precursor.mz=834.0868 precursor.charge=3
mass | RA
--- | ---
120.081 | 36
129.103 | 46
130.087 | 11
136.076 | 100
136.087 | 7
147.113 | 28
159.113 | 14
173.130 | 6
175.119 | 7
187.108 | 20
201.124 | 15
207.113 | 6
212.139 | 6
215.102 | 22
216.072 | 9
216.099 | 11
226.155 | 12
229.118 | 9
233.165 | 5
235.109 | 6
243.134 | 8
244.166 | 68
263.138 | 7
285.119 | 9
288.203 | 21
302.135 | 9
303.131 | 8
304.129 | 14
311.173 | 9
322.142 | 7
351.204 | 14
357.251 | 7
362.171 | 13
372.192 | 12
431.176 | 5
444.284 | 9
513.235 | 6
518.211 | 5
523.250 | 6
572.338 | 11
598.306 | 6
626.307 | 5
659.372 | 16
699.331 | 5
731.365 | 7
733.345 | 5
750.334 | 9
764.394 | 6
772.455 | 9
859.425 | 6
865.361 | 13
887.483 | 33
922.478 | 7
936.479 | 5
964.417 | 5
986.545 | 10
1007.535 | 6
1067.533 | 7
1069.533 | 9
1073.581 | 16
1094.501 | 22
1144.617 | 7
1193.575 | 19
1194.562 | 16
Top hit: KTPSYSSLDDVYASVDLSQSLPK [near certain]
Formula: C110H174N26O40
Theoretical neutral mass: 2499.2381 Da
Precursor mass error: +0.2 ppm
Backbone bonds with an ion: 13 of 22
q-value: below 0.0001
From protein: Glutamate decarboxylase (gadB, B4EWN7)
Position in protein: 4-26
Organism: Proteus mirabilis
Neutral mass: 2499.239 Da
What each peak is:
y1-H2O+ 129.103
y1-NH3+ 130.087
Y immonium 136.076
y1+ 147.113
internal SV-CO 159.113
internal SL-CO 173.130
internal SV 187.108
internal SL 201.124
internal YA-CO 207.113
b2-H2O+ 212.139
internal DV 215.102
internal SQ 216.099
y2-H2O+ 226.155
internal LD 229.118
internal YA 235.109
y2+ 244.166
internal VY 263.138
internal SQS-H2O 285.119
internal SVD 302.135
internal SQS 303.131
internal YAS-H2O 304.129
internal YAS 322.142
y3+ 357.251
internal SLDD 431.176
y4+ 444.284
y5+ 572.338
y6+ 659.372
b7-H2O+ 733.345
y7+ 772.455
y8+ 887.483
y9+ 986.545
y10+ 1073.581
b10+ 1094.501
y11+ 1144.617
b11+ 1193.575

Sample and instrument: The study covers Candida albicans and Proteus mirabilis HI4320. Sample conditions: strain: HI4320; medium: KBM cell culture medium; treatment: none (unconditioned medium); time: 5 h. Peptides were generated by digestion with trypsin. Tandem mass spectra were obtained on Q Exactive HF.